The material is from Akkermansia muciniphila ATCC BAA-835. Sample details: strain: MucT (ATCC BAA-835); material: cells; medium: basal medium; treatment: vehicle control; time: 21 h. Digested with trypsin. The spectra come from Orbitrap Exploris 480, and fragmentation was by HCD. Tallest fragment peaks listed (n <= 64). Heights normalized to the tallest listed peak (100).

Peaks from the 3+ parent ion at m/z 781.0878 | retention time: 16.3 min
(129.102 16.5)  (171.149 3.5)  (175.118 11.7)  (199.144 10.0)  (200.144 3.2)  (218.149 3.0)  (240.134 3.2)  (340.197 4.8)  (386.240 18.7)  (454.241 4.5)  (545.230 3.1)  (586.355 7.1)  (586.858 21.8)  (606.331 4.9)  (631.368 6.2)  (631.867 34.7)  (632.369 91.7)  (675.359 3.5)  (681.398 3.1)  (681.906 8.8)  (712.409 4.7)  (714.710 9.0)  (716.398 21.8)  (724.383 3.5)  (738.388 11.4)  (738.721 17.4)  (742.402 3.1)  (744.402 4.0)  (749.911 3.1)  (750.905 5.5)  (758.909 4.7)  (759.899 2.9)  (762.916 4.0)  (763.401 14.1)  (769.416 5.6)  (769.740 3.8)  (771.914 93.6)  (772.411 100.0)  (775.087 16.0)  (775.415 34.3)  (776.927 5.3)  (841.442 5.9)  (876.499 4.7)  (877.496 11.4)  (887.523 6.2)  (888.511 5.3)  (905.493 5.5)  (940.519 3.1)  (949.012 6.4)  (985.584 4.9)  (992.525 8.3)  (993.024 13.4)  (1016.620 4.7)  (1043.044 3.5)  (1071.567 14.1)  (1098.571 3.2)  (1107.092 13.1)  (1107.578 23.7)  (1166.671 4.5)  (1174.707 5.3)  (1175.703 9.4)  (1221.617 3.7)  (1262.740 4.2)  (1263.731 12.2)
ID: KAGTSSKEELVPVRDGEQAALR (secure, 99%)
Modified residues: none | Calculated monoisotopic mass: 2340.2397 Da | Mass error: +0.8 ppm | Cleavages seen: 12 of 21 | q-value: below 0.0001 | Species: Akkermansia muciniphila | Neutral mass: 2340.242 Da | Order taken from the database: L10-V11, P12-D15, G16-L21
Fragment assignments:
175.118,y1
240.134,b3-NH3
340.197,b4-H2O
606.331,y11^2+
712.409,y13^2+
714.710,y20^3+
738.388,y21^3+
738.721,y21^3+ 13C
744.402,y7
775.087,precursor-H2O^3+
775.415,precursor-NH3^3+
776.927,y14^2+
841.442,y15^2+
905.493,y16^2+
949.012,y17^2+
992.525,y18^2+
993.024,y18^2+ 13C
1043.044,y19^2+
1071.567,y20^2+
1098.571,y21-NH3^2+
1107.092,y21^2+